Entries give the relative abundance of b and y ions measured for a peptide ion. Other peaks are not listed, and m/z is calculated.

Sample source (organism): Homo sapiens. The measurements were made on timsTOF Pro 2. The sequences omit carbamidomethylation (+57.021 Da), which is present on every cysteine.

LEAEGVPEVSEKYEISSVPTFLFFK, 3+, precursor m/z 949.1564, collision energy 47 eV
* m/z=243.1339, h=60, ion=b2
* m/z=314.1711, h=41, ion=b3
* m/z=441.2496, h=38, ion=y3
* m/z=443.2137, h=70, ion=b4
* m/z=450.2549, h=61, ion=y7++
* m/z=499.7891, h=72, ion=y8++
* m/z=500.2351, h=25, ion=b5
* m/z=554.3337, h=60, ion=y4
* m/z=599.3035, h=99, ion=b6
* m/z=701.4021, h=45, ion=y5
* m/z=789.4161, h=52, ion=y13++
* m/z=802.4498, h=41, ion=y6
* m/z=825.3989, h=42, ion=b8
* m/z=899.5026, h=44, ion=y7
* m/z=961.5009, h=52, ion=y16++
* m/z=973.9833, h=58, ion=b18++
* m/z=998.5710, h=37, ion=y8
* m/z=1011.4993, h=41, ion=b10
* m/z=1075.5564, h=60, ion=y18++
* m/z=1085.6030, h=30, ion=y9
* m/z=1124.0828, h=100, ion=y19++
* m/z=1140.5419, h=40, ion=b11
* m/z=1172.6350, h=67, ion=y10
* m/z=1173.6171, h=36, ion=y20++
* m/z=1202.1278, h=40, ion=y21++
* m/z=1203.1097, h=53, ion=b22++
* m/z=1285.7191, h=68, ion=y11
* m/z=1302.1676, h=48, ion=y23++
* m/z=1366.6890, h=46, ion=y24++
* m/z=1414.7617, h=60, ion=y12
* m/z=1431.7002, h=6, ion=b13
* m/z=1577.8250, h=35, ion=y13

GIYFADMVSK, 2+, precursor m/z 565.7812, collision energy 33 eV
* m/z=234.1448, h=73, ion=y2
* m/z=333.2133, h=39, ion=y3
* m/z=552.2817, h=56, ion=b5
* m/z=579.2807, h=100, ion=y5
* m/z=650.3178, h=85, ion=y6
* m/z=797.3862, h=76, ion=y7
* m/z=798.3491, h=46, ion=b7
* m/z=960.4495, h=36, ion=y8
* m/z=984.4495, h=27, ion=b9

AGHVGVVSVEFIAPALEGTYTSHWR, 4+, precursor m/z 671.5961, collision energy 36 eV
* m/z=422.2146, h=100, ion=b5
* m/z=585.2892, h=36, ion=y4
* m/z=620.3515, h=33, ion=b7
* m/z=686.3369, h=40, ion=y5
* m/z=709.3466, h=53, ion=y12++
* m/z=744.8651, h=70, ion=y13++
* m/z=806.4519, h=49, ion=b9
* m/z=849.4002, h=41, ion=y6
* m/z=935.4945, h=20, ion=b10
* m/z=950.4479, h=50, ion=y7
* m/z=1007.4694, h=85, ion=y8
* m/z=1249.5961, h=22, ion=y10

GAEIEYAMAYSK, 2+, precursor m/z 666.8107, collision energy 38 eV
* m/z=234.1448, h=51, ion=y2
* m/z=258.1085, h=67, ion=b3
* m/z=371.1925, h=24, ion=b4
* m/z=397.2082, h=68, ion=y3
* m/z=468.2453, h=52, ion=y4
* m/z=500.2351, h=33, ion=b5
* m/z=599.2858, h=35, ion=y5
* m/z=663.2985, h=21, ion=b6
* m/z=670.3229, h=60, ion=y6
* m/z=734.3356, h=18, ion=b7
* m/z=833.3862, h=92, ion=y7
* m/z=865.3760, h=23, ion=b8
* m/z=936.4131, h=19, ion=b9
* m/z=962.4288, h=100, ion=y8
* m/z=1075.5128, h=92, ion=y9
* m/z=1204.5554, h=18, ion=y10